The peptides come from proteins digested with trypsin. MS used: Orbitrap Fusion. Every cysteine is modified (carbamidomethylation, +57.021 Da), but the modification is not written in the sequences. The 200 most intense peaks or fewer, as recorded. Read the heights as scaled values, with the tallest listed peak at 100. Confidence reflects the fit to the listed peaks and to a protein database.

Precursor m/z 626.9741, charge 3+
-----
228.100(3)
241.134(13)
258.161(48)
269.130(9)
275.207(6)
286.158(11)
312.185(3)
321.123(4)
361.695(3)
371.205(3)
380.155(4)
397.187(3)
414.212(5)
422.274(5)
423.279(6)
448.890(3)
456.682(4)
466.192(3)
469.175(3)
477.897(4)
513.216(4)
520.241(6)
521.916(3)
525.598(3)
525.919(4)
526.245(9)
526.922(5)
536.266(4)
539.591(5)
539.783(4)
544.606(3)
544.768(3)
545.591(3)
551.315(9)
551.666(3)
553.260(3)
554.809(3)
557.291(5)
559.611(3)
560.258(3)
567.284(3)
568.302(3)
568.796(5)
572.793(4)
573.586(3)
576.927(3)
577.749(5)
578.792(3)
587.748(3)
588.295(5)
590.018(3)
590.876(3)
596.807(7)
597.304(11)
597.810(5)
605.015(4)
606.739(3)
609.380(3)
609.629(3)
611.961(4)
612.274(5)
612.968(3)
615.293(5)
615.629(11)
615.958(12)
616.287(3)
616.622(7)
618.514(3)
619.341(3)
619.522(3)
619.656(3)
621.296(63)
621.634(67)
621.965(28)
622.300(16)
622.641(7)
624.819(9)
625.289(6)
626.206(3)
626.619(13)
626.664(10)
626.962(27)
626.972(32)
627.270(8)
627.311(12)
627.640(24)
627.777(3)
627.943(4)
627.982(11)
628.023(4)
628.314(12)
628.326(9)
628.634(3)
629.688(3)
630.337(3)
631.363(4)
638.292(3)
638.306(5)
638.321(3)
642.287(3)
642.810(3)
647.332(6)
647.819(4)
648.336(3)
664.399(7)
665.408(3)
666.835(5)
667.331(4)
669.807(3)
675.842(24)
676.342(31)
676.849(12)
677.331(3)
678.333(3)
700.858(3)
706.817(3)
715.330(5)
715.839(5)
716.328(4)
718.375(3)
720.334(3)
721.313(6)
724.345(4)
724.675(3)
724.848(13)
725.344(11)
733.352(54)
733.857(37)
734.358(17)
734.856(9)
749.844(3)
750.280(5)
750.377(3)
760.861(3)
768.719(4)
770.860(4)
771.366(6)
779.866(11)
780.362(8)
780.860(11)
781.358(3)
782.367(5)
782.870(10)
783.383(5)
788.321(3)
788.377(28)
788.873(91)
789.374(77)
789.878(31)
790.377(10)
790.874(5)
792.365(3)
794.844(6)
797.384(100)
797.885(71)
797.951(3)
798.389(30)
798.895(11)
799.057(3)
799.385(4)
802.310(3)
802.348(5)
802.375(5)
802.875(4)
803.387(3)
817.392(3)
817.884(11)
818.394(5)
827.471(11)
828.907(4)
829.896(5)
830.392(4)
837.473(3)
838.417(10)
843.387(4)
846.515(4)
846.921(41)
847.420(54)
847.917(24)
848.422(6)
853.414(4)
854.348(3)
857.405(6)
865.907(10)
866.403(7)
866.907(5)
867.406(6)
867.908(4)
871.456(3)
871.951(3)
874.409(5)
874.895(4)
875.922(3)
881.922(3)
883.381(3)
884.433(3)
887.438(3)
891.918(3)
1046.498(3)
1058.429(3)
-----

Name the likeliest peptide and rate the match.
WVQDGTGGNHYIEFKK
How sure: 99%

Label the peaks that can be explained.
a2 (258.161), y2 (275.207), b2 (286.158), b3-NH3 (397.187), b3 (414.212), y3 (422.274), y8++ (539.783), y4 (551.315), int. YIEF (553.260), y9++ (568.302), y10-NH3++ (588.295), y10++ (596.807), prec-NH3+++ (621.296), prec-NH3+++ M+1 (621.634), prec-NH3+++ M+2 (621.965), prec-NH3+++ M+3 (622.300), prec+++ (626.972), prec+++ M+1 (627.311), prec+++ M+2 (627.640), y11-H2O++ (638.321), y11++ (647.332), y5 (664.399), y5 M+1 (665.408), y12-H2O++ (666.835), y12-H2O++ M+1 (667.331), y12++ (675.842), y12++ M+1 (676.342), y12++ M+2 (676.849), y13-H2O++ (724.345), y13-NH3++ (724.848), y13-NH3++ M+1 (725.344), y13++ (733.352), y13++ M+1 (733.857), y13++ M+2 (734.358), y13++ M+3 (734.856), y14-H2O++ (788.377), y14-NH3++ (788.873), y14-NH3++ M+1 (789.374), y14-NH3++ M+2 (789.878), y14-NH3++ M+3 (790.377), y14++ (797.384), y14++ M+1 (797.885), y14++ M+2 (798.389), y14++ M+3 (798.895), y6 (827.471), y15-NH3++ (838.417), y15++ (846.921), y15++ M+1 (847.420), y15++ M+2 (847.917), y15++ M+3 (848.422)

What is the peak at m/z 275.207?
Assignment for m/z 275.207: y2, i.e. the last 2 residues (KK), charge 1+.

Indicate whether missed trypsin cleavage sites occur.
1 altogether: after K15.

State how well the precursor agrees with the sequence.
Theory gives m/z 626.9760; the error is then -3.0 ppm.